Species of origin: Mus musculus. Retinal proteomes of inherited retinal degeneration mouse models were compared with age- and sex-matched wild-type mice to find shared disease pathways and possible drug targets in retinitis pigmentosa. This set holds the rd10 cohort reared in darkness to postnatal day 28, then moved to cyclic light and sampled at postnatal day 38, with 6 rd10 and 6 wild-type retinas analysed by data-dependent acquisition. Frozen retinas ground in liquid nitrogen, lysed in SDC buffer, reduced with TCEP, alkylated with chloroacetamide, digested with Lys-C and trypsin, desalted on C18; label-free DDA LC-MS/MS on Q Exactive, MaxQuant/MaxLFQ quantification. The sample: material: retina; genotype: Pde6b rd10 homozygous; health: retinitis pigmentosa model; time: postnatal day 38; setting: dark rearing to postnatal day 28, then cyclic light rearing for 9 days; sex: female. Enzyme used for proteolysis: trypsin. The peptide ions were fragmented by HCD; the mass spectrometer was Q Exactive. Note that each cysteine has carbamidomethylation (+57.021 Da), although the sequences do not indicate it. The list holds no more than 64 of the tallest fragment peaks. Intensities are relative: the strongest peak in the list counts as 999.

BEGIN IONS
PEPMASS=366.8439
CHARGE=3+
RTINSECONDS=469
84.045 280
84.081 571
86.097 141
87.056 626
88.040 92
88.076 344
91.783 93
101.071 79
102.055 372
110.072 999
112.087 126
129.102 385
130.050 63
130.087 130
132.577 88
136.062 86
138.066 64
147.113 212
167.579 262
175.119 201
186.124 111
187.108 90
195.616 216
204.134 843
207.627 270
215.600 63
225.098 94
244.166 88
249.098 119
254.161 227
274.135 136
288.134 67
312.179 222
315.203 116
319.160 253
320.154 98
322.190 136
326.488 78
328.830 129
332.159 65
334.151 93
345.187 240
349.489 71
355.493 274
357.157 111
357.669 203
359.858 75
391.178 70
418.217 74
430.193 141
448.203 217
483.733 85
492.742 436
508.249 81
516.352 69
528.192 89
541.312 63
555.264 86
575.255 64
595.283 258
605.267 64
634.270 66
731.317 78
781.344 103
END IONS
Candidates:
1. NPRPGEEDGK [0.99]
Modifications: none; Molecular formula: C44H71N15O18; Precursor error: -0.3 ppm; Bond coverage: 7 of 9; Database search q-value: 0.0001; From protein: Guanylate kinase (Guk1, Q64520); Taxon: Mus musculus; Order not fixed by the main ion series: P2-R3, G5-E6
Fragment assignments: 204.134: y2, 87.056: a1, 84.081: immonium K-NH3, 492.742: y9++, 129.102: y1-H2O, 102.055: immonium E, 84.045: immonium E-H2O, 319.160: y3, 448.203: y4, 147.113: y1, 430.193: y4-H2O, 130.087: y1-NH3, 328.830: y9+++, 112.087: immonium R-NH3, 357.157: y7-H2O++, 186.124: y2-H2O, 88.040: immonium D, 187.108: y2-NH3, 528.192: int(PGEED), 483.733: y9-H2O++, 731.317: y7, 634.270: y6, 215.600: y4-H2O++